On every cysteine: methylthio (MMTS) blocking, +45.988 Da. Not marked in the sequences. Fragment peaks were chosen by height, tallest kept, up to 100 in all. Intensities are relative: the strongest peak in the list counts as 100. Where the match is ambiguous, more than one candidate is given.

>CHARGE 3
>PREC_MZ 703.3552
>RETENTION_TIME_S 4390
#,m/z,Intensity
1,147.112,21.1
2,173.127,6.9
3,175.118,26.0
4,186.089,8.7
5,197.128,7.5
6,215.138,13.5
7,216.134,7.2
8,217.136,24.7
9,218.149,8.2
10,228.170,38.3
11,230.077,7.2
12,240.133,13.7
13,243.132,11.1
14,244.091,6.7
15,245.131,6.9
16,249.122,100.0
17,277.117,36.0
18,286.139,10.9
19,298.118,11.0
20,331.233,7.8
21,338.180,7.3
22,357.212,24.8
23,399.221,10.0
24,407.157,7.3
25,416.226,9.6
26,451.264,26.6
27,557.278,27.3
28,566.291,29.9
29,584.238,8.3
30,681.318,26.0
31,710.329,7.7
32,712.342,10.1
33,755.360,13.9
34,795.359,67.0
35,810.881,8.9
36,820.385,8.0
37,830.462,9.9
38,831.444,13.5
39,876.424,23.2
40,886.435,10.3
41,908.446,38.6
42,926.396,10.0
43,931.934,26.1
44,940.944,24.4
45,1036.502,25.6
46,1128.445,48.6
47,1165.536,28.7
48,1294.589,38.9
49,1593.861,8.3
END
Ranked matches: {"VKEIESKEEQLNDDLYR": "99%"}
PTMs: none | Mass error: +0.2 ppm | Matched intensity: 55% | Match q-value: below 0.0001 | Protein match: Sensitive to high expression protein 9, mitochondrial (SHE9, Q04172) | Protein positions: 259-275 | Protein's organism: Saccharomyces cerevisiae | Order taken from the database: V1-K2, I4-E5, S6-K7
Fragment annotation: 175.118: y1, 338.180: y2, 451.264: y3, 566.291: y4, 681.318: y5, 795.359: y6, 908.446: y7, 1036.502: y8, 1165.536: y9, 1294.589: y10, 755.360: y12++, 876.424: y14++, 940.944: y15++, 228.170: b2, 357.212: b3, 810.881: y13-H2O++, 931.934: y15-H2O++, 399.221: b7-NH3++, 820.385: b14-H2O++, 215.138: int. EI-CO, 216.134: int. SK, 230.077: int. ND, 243.132: int. EI

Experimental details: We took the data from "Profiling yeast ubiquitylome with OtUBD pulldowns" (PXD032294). The origin of the sample is Saccharomyces cerevisiae. Recorded for this sample: material: whole cell lysate, affinity pulldown eluate; medium: YPD; time: mid-exponential phase. The peptides come from proteins digested with trypsin. Acquisition was done on Q Exactive.